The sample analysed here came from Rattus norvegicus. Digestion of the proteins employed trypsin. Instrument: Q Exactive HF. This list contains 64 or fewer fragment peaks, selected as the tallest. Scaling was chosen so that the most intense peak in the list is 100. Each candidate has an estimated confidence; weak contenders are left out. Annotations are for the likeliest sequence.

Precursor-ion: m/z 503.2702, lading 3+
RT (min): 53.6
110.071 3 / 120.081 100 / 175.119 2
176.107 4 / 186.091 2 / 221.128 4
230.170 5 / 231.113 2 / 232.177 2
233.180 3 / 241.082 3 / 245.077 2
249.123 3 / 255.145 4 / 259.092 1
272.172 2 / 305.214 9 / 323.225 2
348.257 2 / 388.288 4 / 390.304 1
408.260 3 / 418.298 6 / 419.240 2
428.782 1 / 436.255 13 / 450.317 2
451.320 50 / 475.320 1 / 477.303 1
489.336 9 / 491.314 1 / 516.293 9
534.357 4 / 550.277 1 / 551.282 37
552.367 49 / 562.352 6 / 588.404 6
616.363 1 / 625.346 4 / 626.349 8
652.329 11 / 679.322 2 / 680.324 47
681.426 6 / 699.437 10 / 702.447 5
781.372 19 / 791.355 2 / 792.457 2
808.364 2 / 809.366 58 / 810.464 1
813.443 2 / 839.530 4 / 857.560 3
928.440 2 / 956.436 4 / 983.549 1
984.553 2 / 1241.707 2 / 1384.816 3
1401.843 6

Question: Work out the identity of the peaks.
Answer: 120.081 = imm(F), 809.366 = b4, 451.320 = y1, 552.367 = y2, 680.324 = b3, 551.282 = b2, 781.372 = a4, 436.255 = b1, 652.329 = a3, 699.437 = y3, 305.214 = cleaved tag, 681.426 = y3-H2O, 221.128 = internal-FT-CO, 534.357 = y2-H2O, 956.436 = b5, 249.123 = internal-FT, 408.260 = a1, 241.082 = internal-EE-H2O, 928.440 = a5, 245.077 = internal-DE, 791.355 = b4-H2O, 231.113 = internal-FT-H2O, 810.464 = y4-H2O, 259.092 = internal-EE

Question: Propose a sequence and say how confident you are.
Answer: [+304.2071]-MDEEFTK[+304.2071], probability 99%